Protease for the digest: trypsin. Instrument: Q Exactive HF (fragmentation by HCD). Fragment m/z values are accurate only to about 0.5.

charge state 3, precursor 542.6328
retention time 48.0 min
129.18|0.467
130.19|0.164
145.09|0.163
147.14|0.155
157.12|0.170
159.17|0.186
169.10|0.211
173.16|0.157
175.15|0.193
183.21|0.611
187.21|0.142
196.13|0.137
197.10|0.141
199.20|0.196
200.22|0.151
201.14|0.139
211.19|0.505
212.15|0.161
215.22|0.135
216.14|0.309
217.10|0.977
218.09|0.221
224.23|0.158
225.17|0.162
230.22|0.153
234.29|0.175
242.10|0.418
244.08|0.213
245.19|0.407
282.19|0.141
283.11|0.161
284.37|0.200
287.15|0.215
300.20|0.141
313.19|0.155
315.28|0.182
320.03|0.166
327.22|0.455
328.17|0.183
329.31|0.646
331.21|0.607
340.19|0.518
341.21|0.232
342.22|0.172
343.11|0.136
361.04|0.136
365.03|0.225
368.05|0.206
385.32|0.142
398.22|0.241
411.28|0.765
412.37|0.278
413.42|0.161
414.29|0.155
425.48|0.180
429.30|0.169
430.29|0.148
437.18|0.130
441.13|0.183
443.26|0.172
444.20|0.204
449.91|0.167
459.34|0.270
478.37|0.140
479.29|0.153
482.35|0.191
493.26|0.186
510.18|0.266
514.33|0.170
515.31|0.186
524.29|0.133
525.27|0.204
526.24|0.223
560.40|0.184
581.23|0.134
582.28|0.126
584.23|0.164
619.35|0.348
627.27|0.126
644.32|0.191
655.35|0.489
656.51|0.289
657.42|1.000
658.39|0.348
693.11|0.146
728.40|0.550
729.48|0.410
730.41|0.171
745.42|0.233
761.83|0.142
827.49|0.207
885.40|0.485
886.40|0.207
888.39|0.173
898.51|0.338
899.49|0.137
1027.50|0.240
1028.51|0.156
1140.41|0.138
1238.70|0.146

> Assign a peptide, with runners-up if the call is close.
{"GSPFPLEAVAPTKPSK": 0.99}

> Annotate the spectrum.
ion	m/z
y6	657.42
y2-NH3	217.10
y6^2	329.31
y3	331.21
y7 or b7	728.40
y1-H2O	129.18
b3	242.10
y6 iso1	658.39
y12^2	619.35
y9 or b9	898.51
y2-H2O	216.14
y4	459.34
y8	827.49
y5	560.40
y2	234.29
y10^2	514.33
y9^2 or b9^2	449.91
b12^2	584.23
b2	145.09
y1	147.14
y3-H2O	313.19
y4^2	230.22
y13^2	693.11

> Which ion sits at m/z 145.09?
mz=145.09; ion=b2; description=the first 2 residues (GS), charge 1+

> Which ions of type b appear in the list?
b2, b3 and b12.